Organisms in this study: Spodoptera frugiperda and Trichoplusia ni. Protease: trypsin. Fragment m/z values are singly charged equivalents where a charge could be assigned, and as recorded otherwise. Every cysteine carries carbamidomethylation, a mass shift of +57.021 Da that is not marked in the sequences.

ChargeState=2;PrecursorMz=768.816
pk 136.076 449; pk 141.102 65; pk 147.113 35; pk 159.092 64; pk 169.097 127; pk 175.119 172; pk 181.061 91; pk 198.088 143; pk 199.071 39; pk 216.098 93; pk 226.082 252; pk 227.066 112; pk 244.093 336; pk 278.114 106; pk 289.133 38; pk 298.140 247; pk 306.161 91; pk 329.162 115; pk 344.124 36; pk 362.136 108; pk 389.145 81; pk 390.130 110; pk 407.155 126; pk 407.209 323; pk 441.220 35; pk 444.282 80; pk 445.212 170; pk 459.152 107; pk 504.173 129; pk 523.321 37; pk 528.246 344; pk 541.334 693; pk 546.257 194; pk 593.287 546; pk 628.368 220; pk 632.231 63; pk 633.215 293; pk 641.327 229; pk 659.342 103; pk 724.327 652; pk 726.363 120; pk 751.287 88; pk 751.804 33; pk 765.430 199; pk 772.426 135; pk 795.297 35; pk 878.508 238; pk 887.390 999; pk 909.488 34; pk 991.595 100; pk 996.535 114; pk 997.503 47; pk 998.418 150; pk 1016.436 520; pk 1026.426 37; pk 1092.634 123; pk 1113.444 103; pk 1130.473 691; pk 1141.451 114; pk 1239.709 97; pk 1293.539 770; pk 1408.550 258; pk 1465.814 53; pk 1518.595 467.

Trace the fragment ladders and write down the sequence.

Precursor (2+) at m/z 768.816: neutral mass 1535.617 Da.

In the y series, reading runs from the C-terminus and begins at water plus a proton (19.018):
y1 175.119: +156.101 = R
y2 306.161: +131.042 = M
y3 407.209: +101.048 = T
y4 593.287: +186.078 = W
y5 724.327: +131.040 = M
y6 887.390: +163.063 = Y
y7 1016.436: +129.046 = E
y8 1130.473: +114.037 = N
y9 1293.539: +163.066 = Y
y10 1408.550: +115.011 = D
Step from the last y ion to MH+: 128.07 = Q

b series, read from the N-terminus, starting from a proton (1.007):
b2 244.093: +243.086 = a gap, perhaps D + Q, or E + N, or G + W
b3 407.155: +163.062 = Y

Match: QDYNEYMWTMR, calculated mass 1535.617 Da.

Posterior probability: 0.99
Peak assignments: 136.076 immonium Y; 159.092 immonium W; 175.119 y1; 216.098 a2; 226.082 b2-H2O; 227.066 b2-NH3; 244.093 b2; 278.114 int YN; 289.133 y2-NH3; 306.161 y2; 389.145 b3-H2O; 390.130 b3-NH3; 407.155 b3; 407.209 y3; 504.173 b4-NH3; 593.287 y4; 632.231 b5-H2O; 633.215 b5-NH3; 724.327 y5; 795.297 b6-H2O; 887.390 y6; 998.418 y7-H2O; 1016.436 y7; 1113.444 y8-NH3; 1130.473 y8; 1293.539 y9; 1408.550 y10